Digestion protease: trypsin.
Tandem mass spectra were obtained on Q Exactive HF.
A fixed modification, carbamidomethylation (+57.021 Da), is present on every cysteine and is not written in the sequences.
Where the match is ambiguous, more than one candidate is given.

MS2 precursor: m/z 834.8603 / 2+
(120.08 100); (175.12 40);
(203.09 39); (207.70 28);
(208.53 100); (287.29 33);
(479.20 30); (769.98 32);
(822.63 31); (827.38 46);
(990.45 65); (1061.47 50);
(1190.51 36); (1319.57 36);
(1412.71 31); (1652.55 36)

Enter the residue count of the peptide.
13 residues long.

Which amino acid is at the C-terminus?
Arginine [R].

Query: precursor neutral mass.
Evaluating 2 × (m/z − 1.00728) gives 1667.706 Da.

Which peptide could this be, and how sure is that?
AMFEEAYSNYCKR, probability 0.99

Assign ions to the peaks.
m/z 120.08: imm F
m/z 175.12: y1
m/z 203.09: b2
m/z 479.20: b4
m/z 827.38: y6
m/z 990.45: y7
m/z 1061.47: y8
m/z 1190.51: y9
m/z 1319.57: y10

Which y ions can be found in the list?
y1, y6, y7, y8, y9 and y10.

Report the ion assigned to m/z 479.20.
The peak at m/z 479.20 is b4: the first 4 residues (AMFE), charge 1+.

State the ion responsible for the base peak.
Ion imm F is the peak at m/z 120.08: the immonium ion of phenylalanine.